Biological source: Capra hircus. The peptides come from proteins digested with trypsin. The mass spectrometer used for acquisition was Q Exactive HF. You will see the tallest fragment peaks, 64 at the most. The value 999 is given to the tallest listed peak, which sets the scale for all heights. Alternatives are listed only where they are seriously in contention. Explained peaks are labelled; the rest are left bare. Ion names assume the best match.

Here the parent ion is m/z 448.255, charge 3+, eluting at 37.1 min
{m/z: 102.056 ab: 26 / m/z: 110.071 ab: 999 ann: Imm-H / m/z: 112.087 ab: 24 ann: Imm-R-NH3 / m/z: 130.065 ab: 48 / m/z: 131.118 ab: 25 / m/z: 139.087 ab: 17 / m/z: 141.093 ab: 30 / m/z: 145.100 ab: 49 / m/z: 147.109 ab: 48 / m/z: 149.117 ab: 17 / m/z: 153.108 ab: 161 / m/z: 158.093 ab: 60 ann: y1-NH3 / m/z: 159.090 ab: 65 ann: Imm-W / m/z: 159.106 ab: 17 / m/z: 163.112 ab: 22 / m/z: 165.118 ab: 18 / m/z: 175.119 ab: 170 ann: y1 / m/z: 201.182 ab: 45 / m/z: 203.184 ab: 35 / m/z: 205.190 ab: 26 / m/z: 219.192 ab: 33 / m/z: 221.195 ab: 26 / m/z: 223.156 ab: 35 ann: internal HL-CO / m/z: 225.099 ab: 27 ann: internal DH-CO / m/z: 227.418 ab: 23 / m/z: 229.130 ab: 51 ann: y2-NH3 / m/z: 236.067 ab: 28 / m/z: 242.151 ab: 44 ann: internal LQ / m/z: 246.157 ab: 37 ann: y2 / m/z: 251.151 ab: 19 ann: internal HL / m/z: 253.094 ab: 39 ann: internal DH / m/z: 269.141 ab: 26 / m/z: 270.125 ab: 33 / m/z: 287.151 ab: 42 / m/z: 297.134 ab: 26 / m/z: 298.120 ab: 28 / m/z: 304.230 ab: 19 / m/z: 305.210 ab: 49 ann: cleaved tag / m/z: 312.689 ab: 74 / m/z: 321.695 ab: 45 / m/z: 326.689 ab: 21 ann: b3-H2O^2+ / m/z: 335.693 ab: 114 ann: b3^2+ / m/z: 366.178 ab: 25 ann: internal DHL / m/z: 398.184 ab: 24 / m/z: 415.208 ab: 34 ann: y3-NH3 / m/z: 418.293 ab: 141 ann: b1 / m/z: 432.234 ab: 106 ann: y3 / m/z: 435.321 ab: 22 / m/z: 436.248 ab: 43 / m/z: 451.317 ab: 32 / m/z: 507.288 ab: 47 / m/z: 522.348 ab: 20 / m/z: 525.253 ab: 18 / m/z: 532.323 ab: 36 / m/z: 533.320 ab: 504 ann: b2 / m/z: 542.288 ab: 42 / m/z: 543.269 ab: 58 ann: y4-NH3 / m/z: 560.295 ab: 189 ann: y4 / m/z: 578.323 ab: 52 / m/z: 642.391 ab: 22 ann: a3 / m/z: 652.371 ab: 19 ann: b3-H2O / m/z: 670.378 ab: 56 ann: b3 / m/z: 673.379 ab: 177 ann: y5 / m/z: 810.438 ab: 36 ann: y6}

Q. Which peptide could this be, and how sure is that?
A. [iTRAQ8plex]-LDHLQWAR
Reliability: 99%

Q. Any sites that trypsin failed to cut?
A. The peptide contains none.

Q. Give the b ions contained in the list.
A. b1, b2 and b3.